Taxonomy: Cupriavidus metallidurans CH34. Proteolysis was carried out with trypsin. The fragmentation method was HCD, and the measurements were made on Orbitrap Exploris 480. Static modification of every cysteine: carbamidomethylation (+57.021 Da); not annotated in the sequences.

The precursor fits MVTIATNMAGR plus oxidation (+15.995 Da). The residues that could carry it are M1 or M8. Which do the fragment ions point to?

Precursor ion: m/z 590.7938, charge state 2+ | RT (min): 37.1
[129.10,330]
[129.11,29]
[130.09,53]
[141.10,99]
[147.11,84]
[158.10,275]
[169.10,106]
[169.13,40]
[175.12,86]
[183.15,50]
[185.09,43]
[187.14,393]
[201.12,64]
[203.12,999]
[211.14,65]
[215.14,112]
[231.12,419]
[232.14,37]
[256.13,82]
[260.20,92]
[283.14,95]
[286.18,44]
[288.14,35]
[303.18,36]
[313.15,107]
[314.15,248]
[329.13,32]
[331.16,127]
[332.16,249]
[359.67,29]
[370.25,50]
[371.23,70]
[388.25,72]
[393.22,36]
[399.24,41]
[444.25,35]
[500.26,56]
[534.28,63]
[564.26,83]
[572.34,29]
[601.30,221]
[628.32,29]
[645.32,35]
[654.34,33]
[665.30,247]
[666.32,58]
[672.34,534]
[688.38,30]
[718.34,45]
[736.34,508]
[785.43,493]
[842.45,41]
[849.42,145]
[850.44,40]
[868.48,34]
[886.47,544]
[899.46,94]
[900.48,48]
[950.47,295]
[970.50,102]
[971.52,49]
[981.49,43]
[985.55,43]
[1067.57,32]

b2+ at 231.12, y7+ at 736.34 and y9+ at 950.47 can be explained by M8 but not by M1. Site assignment: M8 (MVTIATNM[Oxidation]AGR).

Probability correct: 0.99
What each peak is: 175.12 = y1+, 232.14 = y2+, 303.18 = y3+, 564.26 = y5+, 665.30 = y6+, 736.34 = y7+, 849.42 = y8+, 950.47 = y9+, 231.12 = b2+, 332.16 = b3+, 601.30 = y6-CH4SO+, 672.34 = y7-CH4SO+, 359.67 = y7-H2O++, 785.43 = y8-CH4SO+, 886.47 = y9-CH4SO+, 314.15 = b3-H2O+, 203.12 = a2+, 286.18 = int. TIA, 129.11 = imm R